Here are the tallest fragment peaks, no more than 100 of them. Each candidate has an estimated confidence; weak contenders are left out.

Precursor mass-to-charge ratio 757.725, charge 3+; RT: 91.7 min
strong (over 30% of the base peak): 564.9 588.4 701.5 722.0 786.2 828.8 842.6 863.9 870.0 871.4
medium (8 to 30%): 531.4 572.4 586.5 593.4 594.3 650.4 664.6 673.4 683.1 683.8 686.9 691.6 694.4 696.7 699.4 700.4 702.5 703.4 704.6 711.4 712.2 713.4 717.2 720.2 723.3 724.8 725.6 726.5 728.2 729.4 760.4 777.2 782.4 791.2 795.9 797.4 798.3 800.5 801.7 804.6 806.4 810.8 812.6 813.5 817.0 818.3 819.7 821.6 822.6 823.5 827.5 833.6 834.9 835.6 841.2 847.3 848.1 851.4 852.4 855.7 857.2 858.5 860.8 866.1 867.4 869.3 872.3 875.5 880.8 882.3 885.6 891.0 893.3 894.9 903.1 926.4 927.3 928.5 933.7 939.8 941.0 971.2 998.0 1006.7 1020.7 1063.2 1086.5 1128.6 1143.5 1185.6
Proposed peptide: DSGARTLPAGC(cam)GPC(cam)IGLGTGLLK (near certain)
Mods: carbamidomethylation on C11 and carbamidomethylation on C14; Calculated monoisotopic mass: 2270.1511 Da; Cleavages seen: 8 of 22; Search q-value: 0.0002; Organism: Schizosaccharomyces pombe; Precursor neutral mass: 2270.153 Da; Order not shown by the fragments: D1-A4, R5-G10, P13-C14, I15-L17, T19-L22
Assigned peaks: 531.4 = y5 | 564.9 = y11^2 | 572.4 = b12^2 | 588.4 = y6 | 593.4 = y12^2 | 673.4 = y13^2 or a7 | 701.5 = y7 or b7 | 786.2 = y16^2 or b16^2 | 842.6 = y17^2 or b17^2 | 871.4 = y9 | 872.3 = y9 M+1 | 926.4 = b10 | 927.3 = b10 M+1 | 971.2 = y19^2 | 1006.7 = b21^2 or y20^2 | 1063.2 = b22^2 | 1086.5 = b11 | 1128.6 = y11 | 1143.5 = b12 | 1185.6 = y12

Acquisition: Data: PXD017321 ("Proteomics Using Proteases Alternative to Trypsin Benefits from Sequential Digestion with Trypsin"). The sample under study is from Schizosaccharomyces pombe OY26. Recorded for this sample: strain: oy26; material: whole cell lysate; extract: in-gel digest with AspN. Digest: Asp-N. Mass spectrometer LTQ Orbitrap Elite, fragmentation CID. MS2 resolution: low (0.5 m/z tolerance).